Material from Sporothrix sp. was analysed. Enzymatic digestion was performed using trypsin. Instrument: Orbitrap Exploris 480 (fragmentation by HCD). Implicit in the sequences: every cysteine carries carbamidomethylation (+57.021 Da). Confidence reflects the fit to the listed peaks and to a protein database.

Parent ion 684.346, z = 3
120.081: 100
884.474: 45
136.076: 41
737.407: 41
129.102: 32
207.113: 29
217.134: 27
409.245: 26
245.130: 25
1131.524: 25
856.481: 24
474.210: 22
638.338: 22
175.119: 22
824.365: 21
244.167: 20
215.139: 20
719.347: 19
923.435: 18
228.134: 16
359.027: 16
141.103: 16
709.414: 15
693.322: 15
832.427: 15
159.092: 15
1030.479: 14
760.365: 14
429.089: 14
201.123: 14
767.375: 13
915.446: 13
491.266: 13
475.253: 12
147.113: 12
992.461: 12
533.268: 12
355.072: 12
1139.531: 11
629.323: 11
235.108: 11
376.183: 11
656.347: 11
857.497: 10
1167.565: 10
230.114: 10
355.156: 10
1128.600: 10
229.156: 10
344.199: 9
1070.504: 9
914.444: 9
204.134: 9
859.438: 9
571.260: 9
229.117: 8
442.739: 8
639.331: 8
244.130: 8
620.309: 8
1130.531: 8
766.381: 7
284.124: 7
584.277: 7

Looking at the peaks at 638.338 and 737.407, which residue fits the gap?
The separation is 99.069, consistent with valine (V) at residue mass 99.068.

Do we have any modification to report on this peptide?
Yes. Modification entry: oxidation on M14.

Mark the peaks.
{"y1 +K": 147.113, "y2 +G": 204.134, "y4 +GD": 376.183, "y5 +V": 475.253, "y7 +AM[Oxidation]": 693.322, "y8 +M": 824.365, "y9 +V": 923.435, "y10 +F": 1070.504, "y11 +P": 1167.565, "y11++": 584.277, "b6": 638.338, "b7 +V": 737.407, "b8 +F": 884.474, "b8++": 442.739, "b9++ +P": 491.266, "b10 +F": 1128.600, "y1-H2O": 129.102, "y7-CH4SO": 629.323, "y8-CH4SO": 760.365, "y9-CH4SO": 859.438, "b17-H2O++": 915.446, "a7": 709.414, "a8": 856.481, "internal VFP": 344.199, "immonium F": 120.081}

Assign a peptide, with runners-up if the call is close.
NNRPGVVFPFVMAM[Oxidation]VGDGK - 95%

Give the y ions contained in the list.
y1, y2, y4, y5, y7, y8, y9, y10 and y11.

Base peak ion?
m/z 120.081 is labelled immonium F, which refers to the immonium ion of phenylalanine.